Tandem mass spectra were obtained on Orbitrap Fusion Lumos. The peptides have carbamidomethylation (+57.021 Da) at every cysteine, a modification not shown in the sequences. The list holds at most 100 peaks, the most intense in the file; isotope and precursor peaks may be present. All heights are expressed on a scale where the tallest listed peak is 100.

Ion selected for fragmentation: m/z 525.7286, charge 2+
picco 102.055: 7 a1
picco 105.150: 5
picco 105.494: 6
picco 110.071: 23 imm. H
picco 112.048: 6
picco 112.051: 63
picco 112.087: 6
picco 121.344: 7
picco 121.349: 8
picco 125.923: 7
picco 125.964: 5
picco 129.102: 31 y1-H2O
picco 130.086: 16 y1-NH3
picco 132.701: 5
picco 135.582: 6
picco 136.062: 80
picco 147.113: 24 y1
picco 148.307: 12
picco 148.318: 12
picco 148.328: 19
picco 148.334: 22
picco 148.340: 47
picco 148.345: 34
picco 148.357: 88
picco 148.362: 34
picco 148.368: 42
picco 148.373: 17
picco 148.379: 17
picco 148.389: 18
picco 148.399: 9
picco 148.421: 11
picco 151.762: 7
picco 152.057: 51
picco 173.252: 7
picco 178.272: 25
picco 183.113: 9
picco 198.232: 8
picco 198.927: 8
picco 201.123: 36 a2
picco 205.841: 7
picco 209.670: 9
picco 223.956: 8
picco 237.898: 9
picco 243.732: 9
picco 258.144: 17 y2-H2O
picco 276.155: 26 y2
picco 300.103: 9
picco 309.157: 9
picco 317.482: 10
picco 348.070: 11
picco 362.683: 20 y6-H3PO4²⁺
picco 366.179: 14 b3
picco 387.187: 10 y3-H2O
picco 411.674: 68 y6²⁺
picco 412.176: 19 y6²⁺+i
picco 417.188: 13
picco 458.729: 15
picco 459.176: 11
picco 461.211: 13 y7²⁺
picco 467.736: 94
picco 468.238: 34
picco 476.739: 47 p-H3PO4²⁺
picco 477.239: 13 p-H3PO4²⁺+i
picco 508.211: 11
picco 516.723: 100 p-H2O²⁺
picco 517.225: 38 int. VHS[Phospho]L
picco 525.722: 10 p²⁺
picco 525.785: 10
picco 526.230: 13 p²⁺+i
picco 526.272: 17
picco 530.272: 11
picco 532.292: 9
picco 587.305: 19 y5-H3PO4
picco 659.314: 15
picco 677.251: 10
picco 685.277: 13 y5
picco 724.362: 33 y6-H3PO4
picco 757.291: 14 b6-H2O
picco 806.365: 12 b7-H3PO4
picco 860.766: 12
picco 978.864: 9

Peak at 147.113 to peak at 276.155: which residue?
Difference 129.042, in line with glutamate (E) (residue mass 129.043).

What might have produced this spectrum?
EVHS[Phospho]LEEK
Posterior probability: 99%

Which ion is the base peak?
The peak at m/z 516.723 comes from p-H2O²⁺, that is, the whole peptide after loss of water.

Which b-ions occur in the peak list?
b3.

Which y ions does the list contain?
y1, y2, y5, y6 and y7.